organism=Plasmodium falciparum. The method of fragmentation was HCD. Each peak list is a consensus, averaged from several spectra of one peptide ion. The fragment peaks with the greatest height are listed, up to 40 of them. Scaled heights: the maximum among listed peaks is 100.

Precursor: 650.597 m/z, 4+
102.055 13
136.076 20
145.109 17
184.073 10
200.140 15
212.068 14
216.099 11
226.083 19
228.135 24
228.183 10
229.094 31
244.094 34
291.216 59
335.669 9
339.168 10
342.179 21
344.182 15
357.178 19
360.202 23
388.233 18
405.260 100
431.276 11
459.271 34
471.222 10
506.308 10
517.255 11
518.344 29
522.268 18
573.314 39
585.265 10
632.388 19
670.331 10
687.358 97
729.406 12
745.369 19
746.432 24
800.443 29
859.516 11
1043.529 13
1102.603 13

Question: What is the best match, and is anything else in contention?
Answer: (itraq4)-TNVNNINELNNINELNNINK(itraq4)
Assignment confidence: 0.99

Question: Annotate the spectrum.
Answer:
ion	m/z
E immonium	102.055
tag ion	145.109
internal NI-CO	200.140
internal NE-CO	216.099
internal NE-H2O	226.083
internal NI	228.135
internal NN	229.094
internal NE	244.094
y1	291.216
internal INE-H2O	339.168
internal NNI	342.179
internal INE	357.178
b2	360.202
y2-NH3	388.233
y2	405.260
a3	431.276
b3	459.271
internal NINE	471.222
y3	518.344
b4	573.314
y4	632.388
b5-NH3	670.331
b5	687.358
y5-NH3	729.406
y5	746.432
b6	800.443
y6	859.516
b8	1043.529
y8	1102.603

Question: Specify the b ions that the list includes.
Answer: b2, b3, b4, b5, b6 and b8.

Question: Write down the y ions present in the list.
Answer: y1, y2, y3, y4, y5, y6 and y8.